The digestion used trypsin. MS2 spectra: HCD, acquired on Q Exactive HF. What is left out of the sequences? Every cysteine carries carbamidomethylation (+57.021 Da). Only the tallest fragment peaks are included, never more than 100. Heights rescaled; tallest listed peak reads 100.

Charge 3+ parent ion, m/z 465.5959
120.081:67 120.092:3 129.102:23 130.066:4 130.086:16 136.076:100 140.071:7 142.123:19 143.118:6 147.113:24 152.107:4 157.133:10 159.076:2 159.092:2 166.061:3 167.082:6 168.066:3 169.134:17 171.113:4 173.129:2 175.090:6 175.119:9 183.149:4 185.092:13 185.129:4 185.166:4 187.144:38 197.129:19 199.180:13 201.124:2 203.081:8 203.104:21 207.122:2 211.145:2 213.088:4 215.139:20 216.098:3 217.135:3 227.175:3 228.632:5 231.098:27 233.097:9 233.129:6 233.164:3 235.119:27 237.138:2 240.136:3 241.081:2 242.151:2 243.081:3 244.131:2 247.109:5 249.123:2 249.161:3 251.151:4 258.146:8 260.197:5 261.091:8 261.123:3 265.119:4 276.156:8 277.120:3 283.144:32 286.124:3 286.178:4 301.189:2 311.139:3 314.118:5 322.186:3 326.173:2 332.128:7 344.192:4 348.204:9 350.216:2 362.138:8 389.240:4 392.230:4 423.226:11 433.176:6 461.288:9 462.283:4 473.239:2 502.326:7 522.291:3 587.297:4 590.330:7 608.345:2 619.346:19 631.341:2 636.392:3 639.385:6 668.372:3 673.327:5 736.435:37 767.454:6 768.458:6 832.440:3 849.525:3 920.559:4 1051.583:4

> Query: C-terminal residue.
Lysine [K].

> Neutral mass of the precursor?
Evaluating 3 × (m/z − 1.00728) gives 1393.766 Da.

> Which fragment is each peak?
y1 (147.11); y2 (276.16); y3 (389.24); y4 (502.33); y5 (639.39); y6 (736.44); y7 (849.53); y8 (920.56); b2 (215.14); y1-H2O (129.10); y1-NH3 (130.09); y2-H2O (258.15); y2-NH3^2 (130.07); b2-H2O (197.13); b3-H2O (326.17); a2 (187.14); internal EMA-H2O (314.12); internal EMA (332.13); internal IPH (348.20); internal TEM (362.14); internal TEMA (433.18); internal IPHL (461.29); internal PHLIE (590.33)

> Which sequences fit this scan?
ITEMAIPHLIEK (99%)

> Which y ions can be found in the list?
y1, y2, y3, y4, y5, y6, y7 and y8.

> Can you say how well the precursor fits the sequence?
With a calculated m/z of 465.5953, the error comes to +1.4 ppm.

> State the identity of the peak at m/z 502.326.
The peak at m/z 502.326 is assigned to y4, which represents the last 4 residues (LIEK), charge 1+.